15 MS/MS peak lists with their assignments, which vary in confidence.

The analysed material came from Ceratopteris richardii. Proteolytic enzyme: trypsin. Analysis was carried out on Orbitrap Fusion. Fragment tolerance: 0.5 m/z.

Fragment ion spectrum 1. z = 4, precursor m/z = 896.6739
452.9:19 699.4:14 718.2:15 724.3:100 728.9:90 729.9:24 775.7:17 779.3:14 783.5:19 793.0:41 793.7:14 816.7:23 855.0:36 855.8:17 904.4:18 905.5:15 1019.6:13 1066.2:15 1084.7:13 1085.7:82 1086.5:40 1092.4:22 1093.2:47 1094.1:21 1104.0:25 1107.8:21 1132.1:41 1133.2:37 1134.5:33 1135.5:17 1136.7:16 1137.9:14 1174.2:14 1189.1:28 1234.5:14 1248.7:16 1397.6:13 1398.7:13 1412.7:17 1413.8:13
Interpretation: GPSIWDTFSKDAGNILDGTTADLAC[Carbamidomethyl]DHYHLYK with an M+2 precursor
Probability: 55%
Other candidates: something unlisted (45%)
Peaks accounted for: 783.5 y21+++, 904.4 b8, 452.9 b8++, 1234.5 b11, 1132.1 b22++

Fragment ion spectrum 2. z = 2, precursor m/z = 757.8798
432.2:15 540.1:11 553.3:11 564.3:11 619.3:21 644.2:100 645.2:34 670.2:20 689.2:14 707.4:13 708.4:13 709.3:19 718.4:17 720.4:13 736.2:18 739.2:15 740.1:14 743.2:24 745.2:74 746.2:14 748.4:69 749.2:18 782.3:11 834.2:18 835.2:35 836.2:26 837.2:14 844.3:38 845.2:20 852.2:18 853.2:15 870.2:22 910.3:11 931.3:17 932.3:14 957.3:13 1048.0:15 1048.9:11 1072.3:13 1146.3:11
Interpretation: QAELDITVPDAADR with an M+1 precursor
Probability: 90%
Peaks accounted for: 432.2 y4, 644.2 y6, 743.2 y7, 844.3 y8, 957.3 y9, 670.2 b6, 870.2 b8, 540.1 b5-NH3, 748.4 precursor-H2O++, 645.2 y6 isotope, 845.2 y8 isotope

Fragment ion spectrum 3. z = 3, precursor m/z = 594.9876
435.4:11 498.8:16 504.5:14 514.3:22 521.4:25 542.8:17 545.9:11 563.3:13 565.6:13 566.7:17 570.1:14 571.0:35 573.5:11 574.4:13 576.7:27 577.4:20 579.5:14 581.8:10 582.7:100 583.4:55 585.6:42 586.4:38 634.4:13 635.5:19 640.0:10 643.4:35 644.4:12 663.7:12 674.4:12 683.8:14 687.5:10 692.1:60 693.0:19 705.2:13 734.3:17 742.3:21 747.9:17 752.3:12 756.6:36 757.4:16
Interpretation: SGM[Oxidation]VLGLGTGSTAAFVVAK with an M+1 precursor
Probability: 75%
Other candidates: something unlisted (25%)
Peaks accounted for: 563.3 y5, 634.4 y6, 640.0 y14++, 674.4 b7, 683.8 b15++

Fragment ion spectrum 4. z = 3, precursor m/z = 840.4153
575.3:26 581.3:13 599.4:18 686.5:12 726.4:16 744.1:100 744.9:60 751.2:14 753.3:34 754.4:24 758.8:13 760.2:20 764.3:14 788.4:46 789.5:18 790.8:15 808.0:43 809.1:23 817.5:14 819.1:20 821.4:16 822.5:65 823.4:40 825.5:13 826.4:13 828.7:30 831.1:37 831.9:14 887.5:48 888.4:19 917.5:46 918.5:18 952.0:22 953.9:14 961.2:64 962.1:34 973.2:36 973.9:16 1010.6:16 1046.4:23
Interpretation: AVLESVSPTSQGDM[Oxidation]TLVNVDLGDR
Probability: 90%
Peaks accounted for: 575.3 y5, 788.4 y7, 887.5 y8, 917.5 y17++, 961.2 y18++, 1010.6 y19++, 599.4 b6, 686.5 b7, 973.2 b19++, 581.3 b6-H2O, 808.0 b16-H2O++, 789.5 y7 isotope, 888.4 y8 isotope

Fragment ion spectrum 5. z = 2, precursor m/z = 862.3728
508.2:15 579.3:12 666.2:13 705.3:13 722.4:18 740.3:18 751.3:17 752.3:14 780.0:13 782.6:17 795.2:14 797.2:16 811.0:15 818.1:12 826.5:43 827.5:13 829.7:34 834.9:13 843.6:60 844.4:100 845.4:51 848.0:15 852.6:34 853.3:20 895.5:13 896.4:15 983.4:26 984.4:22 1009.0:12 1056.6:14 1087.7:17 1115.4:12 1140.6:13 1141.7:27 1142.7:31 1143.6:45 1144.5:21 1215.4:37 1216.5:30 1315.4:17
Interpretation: GFGFVTMSTEEEM[Oxidation]NK with an M+1 precursor
Probability: 90%
Peaks accounted for: 666.2 y5, 795.2 y6, 896.4 y7, 983.4 y8, 1215.4 y10, 508.2 b5, 740.3 b7, 1315.4 b12, 722.4 b7-H2O or y12-H2O++, 852.6 precursor-H2O++, 1216.5 y10 isotope

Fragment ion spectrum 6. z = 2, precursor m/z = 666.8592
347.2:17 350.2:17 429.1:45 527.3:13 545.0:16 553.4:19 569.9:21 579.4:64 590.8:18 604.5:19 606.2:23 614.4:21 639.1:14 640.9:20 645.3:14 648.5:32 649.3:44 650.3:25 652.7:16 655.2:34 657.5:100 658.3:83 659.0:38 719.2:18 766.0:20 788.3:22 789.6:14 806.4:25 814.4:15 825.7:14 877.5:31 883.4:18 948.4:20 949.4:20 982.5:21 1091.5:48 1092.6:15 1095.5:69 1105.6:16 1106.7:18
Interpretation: IQTLASLSTAN[Deamidated]GR
Probability: 90%
Peaks accounted for: 347.2 y3, 606.2 y6, 806.4 y8, 877.5 y9, 1091.5 y11, 527.3 b5, 614.4 b6, 814.4 b8, 657.5 precursor-H2O++, 1092.6 y11 isotope

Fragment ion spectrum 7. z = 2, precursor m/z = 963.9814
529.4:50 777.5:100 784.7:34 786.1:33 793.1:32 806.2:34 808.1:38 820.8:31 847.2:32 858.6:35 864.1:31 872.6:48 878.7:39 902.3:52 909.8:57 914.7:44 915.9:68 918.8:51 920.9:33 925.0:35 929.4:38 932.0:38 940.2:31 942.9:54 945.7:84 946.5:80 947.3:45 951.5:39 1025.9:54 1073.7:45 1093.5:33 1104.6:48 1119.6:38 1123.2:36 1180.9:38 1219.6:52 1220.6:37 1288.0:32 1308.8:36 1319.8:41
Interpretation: FPAYEVDFGWGKPSAVR with an M+1 precursor
Probability: 60%
Other candidates: something unlisted (40%)
Peaks accounted for: 529.4 y5, 1104.6 y10, 1219.6 y11, 806.2 y14++, 1220.6 y11 isotope

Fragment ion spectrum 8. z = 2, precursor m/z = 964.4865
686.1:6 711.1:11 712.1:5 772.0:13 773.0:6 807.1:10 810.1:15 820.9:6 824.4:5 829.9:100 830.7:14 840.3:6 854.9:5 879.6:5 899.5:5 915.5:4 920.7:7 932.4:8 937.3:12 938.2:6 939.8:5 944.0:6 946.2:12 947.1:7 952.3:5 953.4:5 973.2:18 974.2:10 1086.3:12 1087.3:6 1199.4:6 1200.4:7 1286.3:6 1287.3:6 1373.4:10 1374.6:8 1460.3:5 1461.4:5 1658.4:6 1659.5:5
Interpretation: LGVPTSSSLLYVDEYER
Probability: 99%
Peaks accounted for: 711.1 y5, 810.1 y6, 973.2 y7, 1086.3 y8, 1286.3 y10, 1373.4 y11, 1460.3 y12, 1658.4 y14, 829.9 y14++, 824.4 b9-H2O, 937.3 b10-H2O, 1200.4 b12-NH3, 712.1 y5 isotope, 938.2 b10-H2O isotope, 974.2 y7 isotope, 1087.3 y8 isotope, 1287.3 y10 isotope, 1659.5 y14 isotope

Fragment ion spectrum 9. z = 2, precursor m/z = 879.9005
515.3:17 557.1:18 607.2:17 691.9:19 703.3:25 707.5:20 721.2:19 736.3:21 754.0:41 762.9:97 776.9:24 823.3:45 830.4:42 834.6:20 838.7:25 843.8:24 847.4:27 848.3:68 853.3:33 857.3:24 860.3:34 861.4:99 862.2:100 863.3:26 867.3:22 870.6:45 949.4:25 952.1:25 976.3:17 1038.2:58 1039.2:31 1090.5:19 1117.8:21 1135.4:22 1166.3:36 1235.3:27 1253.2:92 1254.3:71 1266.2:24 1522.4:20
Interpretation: SFTGLSQSQSENMTNK
Probability: 99%
Peaks accounted for: 607.2 y5, 736.3 y6, 823.3 y7, 1038.2 y9, 1166.3 y10, 1253.2 y11, 762.9 y14++, 721.2 b7, 1266.2 b12, 1235.3 y11-H2O, 1135.4 b11-NH3, 703.3 b7-H2O or y13-H2O++, 870.6 precursor-H2O++, 1039.2 y9 isotope, 1254.3 y11 isotope

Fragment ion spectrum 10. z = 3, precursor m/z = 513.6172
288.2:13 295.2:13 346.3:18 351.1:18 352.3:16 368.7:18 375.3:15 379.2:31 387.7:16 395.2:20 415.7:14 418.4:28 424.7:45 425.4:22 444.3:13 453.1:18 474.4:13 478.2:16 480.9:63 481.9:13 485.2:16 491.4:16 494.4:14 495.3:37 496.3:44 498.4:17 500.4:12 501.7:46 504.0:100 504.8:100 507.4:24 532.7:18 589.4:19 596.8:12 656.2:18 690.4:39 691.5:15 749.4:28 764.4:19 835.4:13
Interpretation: EGRPVPLVGSQEAAK with an M+1 precursor
Probability: 75%
Other candidates: something unlisted (25%)
Peaks accounted for: 418.4 y4, 690.4 y7, 395.2 y8++, 500.4 y10++, 749.4 b7, 375.3 b7++, 424.7 b8++, 507.4 precursor-H2O+++, 691.5 y7 isotope

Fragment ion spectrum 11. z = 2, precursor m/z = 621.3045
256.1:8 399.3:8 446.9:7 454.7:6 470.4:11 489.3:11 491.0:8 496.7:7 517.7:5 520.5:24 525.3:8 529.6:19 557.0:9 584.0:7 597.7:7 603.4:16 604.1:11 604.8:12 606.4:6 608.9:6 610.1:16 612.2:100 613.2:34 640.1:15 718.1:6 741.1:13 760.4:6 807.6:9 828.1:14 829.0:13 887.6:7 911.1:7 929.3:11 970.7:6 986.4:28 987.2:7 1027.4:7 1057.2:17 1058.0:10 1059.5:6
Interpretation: IAAGTSTN[Deamidated]GASYK
Probability: 98%
Peaks accounted for: 525.3 y5, 640.1 y6, 741.1 y7, 828.1 y8, 929.3 y9, 986.4 y10, 1057.2 y11, 529.6 y11++, 256.1 b3, 612.2 precursor-H2O++, 987.2 y10 isotope

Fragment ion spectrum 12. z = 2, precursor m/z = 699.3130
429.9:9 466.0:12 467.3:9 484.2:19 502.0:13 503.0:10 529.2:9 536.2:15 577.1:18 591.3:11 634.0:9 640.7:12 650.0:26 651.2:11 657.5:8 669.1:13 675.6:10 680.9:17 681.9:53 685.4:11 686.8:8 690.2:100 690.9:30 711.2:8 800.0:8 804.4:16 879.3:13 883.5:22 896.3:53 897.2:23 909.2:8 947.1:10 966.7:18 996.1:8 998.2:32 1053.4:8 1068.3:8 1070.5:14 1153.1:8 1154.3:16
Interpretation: SAGNATPYTDGDTK
Probability: 40%
Other candidates: something unlisted (60%)
Peaks accounted for: 896.3 y8, 1068.3 y10, 502.0 b6, 484.2 b6-H2O, 690.2 precursor-H2O++, 897.2 y8 isotope

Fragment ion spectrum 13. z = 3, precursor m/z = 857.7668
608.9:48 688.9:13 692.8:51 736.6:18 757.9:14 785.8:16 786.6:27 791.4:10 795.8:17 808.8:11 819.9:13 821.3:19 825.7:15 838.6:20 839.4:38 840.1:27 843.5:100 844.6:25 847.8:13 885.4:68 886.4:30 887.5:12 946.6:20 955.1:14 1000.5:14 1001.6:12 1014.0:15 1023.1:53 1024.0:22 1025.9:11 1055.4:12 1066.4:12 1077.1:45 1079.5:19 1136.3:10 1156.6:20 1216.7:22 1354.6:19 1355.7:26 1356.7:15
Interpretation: SVILLHAC[Carbamidomethyl]AHNPTGVDPTPEQWK with an M+1 precursor
Probability: 90%
Peaks accounted for: 885.4 y7, 1000.5 y8, 1156.6 y10, 1354.6 y12, 839.4 y15++, 1023.1 y18++, 1079.5 y19++, 1136.3 y20++, 757.9 y20+++, 1216.7 b11, 608.9 b11++, 736.6 b14++, 785.8 b15++, 843.5 b16++, 1055.4 b20++, 808.8 b22+++, 886.4 y7 isotope

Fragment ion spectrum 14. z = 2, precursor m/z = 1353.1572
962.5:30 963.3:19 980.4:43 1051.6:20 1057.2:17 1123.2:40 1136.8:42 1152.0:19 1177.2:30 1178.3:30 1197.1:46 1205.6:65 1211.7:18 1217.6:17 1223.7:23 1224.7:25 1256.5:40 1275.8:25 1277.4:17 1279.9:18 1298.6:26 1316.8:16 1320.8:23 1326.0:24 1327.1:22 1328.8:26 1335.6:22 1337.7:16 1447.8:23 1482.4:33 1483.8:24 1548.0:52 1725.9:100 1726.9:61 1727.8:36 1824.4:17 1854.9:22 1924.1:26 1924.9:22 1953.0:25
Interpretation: unassigned

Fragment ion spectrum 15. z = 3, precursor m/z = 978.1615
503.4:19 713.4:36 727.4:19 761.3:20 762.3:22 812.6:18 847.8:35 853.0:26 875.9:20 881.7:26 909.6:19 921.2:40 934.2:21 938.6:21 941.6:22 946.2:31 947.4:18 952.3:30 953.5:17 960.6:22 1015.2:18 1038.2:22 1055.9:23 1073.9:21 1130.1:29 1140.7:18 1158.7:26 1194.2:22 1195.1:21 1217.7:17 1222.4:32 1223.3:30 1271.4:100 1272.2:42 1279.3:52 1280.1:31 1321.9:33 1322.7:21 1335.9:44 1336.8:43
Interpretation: EC[Carbamidomethyl]TPGQLALAWLQHQGDDVVPIPGTTK with an M+1 precursor
Probability: 99%
Peaks accounted for: 503.4 y5, 713.4 y7, 812.6 y8, 853.0 y16++, 946.2 y17++, 1038.2 y19++, 1073.9 y20++, 1130.1 y21++, 1194.2 y22++, 1222.4 y23++, 1271.4 y24++, 847.8 y24+++, 1321.9 y25++, 881.7 y25+++, 1158.7 b21++, 952.3 b9-H2O